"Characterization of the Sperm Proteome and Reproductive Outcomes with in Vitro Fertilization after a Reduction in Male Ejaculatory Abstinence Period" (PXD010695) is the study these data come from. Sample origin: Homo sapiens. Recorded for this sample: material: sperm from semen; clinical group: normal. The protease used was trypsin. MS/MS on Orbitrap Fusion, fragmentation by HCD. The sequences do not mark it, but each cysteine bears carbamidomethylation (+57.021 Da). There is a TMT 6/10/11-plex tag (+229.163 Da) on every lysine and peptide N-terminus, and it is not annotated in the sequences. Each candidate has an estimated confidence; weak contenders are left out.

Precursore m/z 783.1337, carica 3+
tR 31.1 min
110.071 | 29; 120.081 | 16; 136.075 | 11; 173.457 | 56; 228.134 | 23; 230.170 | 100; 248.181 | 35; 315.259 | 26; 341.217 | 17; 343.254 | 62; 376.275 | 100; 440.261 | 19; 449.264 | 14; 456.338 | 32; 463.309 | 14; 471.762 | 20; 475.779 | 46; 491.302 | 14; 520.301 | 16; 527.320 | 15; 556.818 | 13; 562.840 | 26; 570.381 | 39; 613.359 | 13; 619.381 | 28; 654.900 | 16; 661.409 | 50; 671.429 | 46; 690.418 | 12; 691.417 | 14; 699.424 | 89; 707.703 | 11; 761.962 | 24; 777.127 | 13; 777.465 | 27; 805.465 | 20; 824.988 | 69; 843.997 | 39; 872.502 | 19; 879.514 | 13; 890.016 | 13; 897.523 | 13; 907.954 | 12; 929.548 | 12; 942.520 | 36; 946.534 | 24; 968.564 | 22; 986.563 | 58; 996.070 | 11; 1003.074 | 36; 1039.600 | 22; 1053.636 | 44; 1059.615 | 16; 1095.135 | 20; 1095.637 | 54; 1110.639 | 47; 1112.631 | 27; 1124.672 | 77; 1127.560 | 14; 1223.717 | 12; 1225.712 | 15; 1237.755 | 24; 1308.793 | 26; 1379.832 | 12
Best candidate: LAGEVARSPLKEFDK
ID confidence: 80%
Other candidates: anything else [20%]
Measured neutral mass: 2346.379 Da
Fragment annotation: y1+ = 376.275, y2+ = 491.302, y5+ = 1124.672, y5++ = 562.840, y6+ = 1237.755, y6++ = 619.381, y10++ = 824.988, y14++ = 1003.074, b1+ = 343.254, b5+ = 699.424, b9+ = 1110.639, b14++ = 986.563, a1+ = 315.259, a5+ = 671.429, p-H2O+++ = 777.127, p-NH3+++ = 777.465, imm(F) = 120.081, cleaved tag = 230.170